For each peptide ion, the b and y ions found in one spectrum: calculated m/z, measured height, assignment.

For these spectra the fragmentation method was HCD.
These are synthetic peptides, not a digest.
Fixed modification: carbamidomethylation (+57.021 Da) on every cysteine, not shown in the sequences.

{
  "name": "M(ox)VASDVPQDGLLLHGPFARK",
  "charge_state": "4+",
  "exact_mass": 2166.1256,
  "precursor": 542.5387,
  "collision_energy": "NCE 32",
  "peaks": [[147.1128, 7, "y1"], [247.1111, 32, "b2"], [318.1482, 30, "b3"], [405.1802, 5, "b4"], [406.7299, 30, "y7(2+)"], [463.2720, 13, "y8(2+)"], [516.9597, 100, "y14(3+)"], [519.8140, 12, "y9(2+)"], [520.2072, 66, "b5"], [576.3560, 6, "y10(2+)"], [604.8668, 38, "y11(2+)"], [618.3722, 20, "y5"], [619.2756, 37, "b6"], [662.3802, 95, "y12(2+)"], [675.3937, 61, "y6"], [726.4095, 38, "y13(2+)"], [774.9359, 57, "y14(2+)"], [812.4526, 41, "y7"], [897.4482, 3, "b17(2+)"], [925.5366, 18, "y8"], [1038.6207, 8, "y9"], [1208.7262, 3, "y11"]]
}

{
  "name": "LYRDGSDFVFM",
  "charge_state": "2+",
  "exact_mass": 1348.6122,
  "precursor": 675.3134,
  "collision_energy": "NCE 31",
  "peaks": [[150.0583, 36, "y1"], [297.1267, 86, "y2"], [396.1952, 1, "y3"], [404.1852, 3, "b7(2+)"], [433.2558, 3, "b3"], [477.7194, 8, "b8(2+)"], [527.2536, 2, "b9(2+)"], [548.2827, 2, "b4"], [692.3362, 1, "b6"], [807.3632, 33, "b7"], [954.4316, 60, "b8"], [1053.5000, 100, "b9"], [1073.4720, 2, "y9"], [1200.5684, 13, "b10"]]
}

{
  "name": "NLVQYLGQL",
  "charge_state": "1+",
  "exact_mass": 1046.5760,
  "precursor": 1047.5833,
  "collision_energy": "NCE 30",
  "peaks": [[228.1343, 100, "b2"], [260.1605, 8, "y2"], [317.1819, 13, "y3"], [327.2027, 88, "b3"], [430.2660, 9, "y4"], [455.2613, 45, "b4"], [593.3293, 14, "y5"], [618.3246, 66, "b5"], [721.3879, 7, "y6"], [731.4086, 20, "b6"], [788.4301, 7, "b7"], [916.4887, 5, "b8"]]
}

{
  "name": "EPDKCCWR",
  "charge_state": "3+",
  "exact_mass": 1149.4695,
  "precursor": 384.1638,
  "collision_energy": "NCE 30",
  "peaks": [[175.1190, 52, "y1"], [261.1181, 4, "y3(2+)"], [361.1983, 93, "y2"], [405.1809, 40, "y5(2+)"], [462.6944, 47, "y6(2+)"], [511.2208, 8, "y7(2+)"], [521.2289, 82, "y3"], [681.2596, 100, "y4"], [809.3546, 4, "y5"], [924.3815, 6, "y6"]]
}

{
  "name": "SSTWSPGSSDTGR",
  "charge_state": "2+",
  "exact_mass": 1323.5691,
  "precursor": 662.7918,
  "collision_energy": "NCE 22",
  "peaks": [[276.1190, 2, "b3"], [333.1881, 2, "y3"], [388.6803, 8, "y8(2+)"], [432.1963, 4, "y9(2+)"], [462.1983, 11, "b4"], [525.2360, 9, "y10(2+)"], [535.2471, 2, "y5"], [549.2303, 19, "b5"], [575.7598, 15, "y11(2+)"], [622.2791, 2, "y6"], [646.2831, 1, "b6"], [679.3005, 5, "y7"], [776.3533, 100, "y8"], [863.3854, 50, "y9"], [1049.4647, 11, "y10"]]
}